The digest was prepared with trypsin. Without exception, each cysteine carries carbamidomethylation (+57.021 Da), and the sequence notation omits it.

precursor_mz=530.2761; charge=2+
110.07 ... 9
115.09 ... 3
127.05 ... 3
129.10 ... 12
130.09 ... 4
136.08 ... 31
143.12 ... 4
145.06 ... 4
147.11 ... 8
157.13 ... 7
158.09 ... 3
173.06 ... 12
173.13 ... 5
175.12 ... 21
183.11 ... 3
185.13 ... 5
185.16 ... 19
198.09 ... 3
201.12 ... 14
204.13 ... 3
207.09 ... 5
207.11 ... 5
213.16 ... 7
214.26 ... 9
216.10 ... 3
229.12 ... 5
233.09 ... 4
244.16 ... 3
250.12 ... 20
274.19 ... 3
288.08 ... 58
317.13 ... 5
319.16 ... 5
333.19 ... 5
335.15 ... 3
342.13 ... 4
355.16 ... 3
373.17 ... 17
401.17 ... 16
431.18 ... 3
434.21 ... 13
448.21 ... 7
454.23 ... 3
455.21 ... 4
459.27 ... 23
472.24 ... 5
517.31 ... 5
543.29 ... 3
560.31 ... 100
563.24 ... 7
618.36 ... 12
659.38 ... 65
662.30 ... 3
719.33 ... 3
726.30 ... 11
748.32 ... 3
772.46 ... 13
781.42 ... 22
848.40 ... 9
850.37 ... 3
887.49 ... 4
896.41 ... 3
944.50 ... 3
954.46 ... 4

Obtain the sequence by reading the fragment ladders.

Neutral precursor mass: 1058.538 Da, from m/z 530.2761 at charge 2+.

y series, read from the C-terminus, starting from water plus a proton (19.018):
y1 175.12: +156.10 = R
y2 274.19: +99.07 = V
y4 459.27: +185.08 = maybe A + N, or G + Q; order not shown
y5 560.31: +101.04 = T
y6 659.38: +99.07 = V
y7 772.46: +113.08 = L/I
y8 887.49: +115.03 = D
Remaining mass between the last y ion and MH+: 172.05 = maybe D + G; order not shown

b series, reading in from the N-terminus, initial value a proton (1.007):
b2 173.06: +172.05 = maybe D + G; order not shown
b3 288.08: +115.02 = D
b4 401.17: +113.09 = L/I

The steps fix <172.05>DLVT<185.08>VR, where a mass stands for residues that they leave open. Mass does not tell L from I, so L stands for either.

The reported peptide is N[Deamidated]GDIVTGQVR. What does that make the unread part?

172.05 = N[Deamidated]G (calculated 172.048)
185.08 = GQ (calculated 185.080)
Whole peptide: calculated 1058.536 Da, measured 1058.538.

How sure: confident
Peak assignments: 175.12 y1, 274.19 y2, 459.27 y4, 560.31 y5, 659.38 y6, 772.46 y7, 887.49 y8, 173.06 b2, 288.08 b3, 401.17 b4, 158.09 y1-NH3, 543.29 y5-NH3, 145.06 a2, 373.17 a4, 173.13 int(VT-CO), 183.11 int(VT-H2O), 185.16 int(IV-CO), 201.12 int(VT), 213.16 int(IV), 229.12 int(DI)